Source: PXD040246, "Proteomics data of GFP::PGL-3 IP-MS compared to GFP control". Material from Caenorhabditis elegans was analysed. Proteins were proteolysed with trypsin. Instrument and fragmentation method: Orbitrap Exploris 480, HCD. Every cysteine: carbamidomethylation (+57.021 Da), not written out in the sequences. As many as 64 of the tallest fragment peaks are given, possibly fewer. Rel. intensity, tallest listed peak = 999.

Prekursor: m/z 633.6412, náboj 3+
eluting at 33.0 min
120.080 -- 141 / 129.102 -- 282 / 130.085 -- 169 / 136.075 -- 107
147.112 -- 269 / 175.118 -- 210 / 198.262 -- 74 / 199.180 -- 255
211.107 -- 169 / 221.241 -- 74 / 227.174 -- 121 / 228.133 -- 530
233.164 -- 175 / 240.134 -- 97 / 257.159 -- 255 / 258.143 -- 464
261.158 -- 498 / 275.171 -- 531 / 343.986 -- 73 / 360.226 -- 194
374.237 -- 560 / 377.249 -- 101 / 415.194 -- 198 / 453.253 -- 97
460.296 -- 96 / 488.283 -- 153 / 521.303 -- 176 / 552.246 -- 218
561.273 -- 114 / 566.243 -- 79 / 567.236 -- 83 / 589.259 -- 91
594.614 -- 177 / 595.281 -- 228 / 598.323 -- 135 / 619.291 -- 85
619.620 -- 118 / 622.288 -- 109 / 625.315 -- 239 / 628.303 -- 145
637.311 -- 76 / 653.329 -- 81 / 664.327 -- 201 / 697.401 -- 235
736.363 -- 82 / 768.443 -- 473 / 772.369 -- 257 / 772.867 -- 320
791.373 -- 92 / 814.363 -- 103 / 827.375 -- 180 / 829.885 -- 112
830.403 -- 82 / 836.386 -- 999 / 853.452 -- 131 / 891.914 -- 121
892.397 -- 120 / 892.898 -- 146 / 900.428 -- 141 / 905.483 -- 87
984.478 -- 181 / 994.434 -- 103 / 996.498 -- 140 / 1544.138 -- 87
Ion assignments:
836.39  y14++
228.13  b2
768.44  y6
772.87  y13++ isotope
772.37  y13++
697.40  y5
175.12  y1
827.38  y14-H2O++
211.11  b2-NH3
900.43  y15++
120.08  F immonium
598.32  y4
891.91  y15-NH3++
136.08  Y immonium
994.43  b9
453.25  y7++
905.48  y7
653.33  y11++
566.24  b10++
Likeliest peptide: VQQTDSQNAHAVFYLR with a sodium ion in place of a proton (+21.982 Da) (unlocalised) [fairly confident]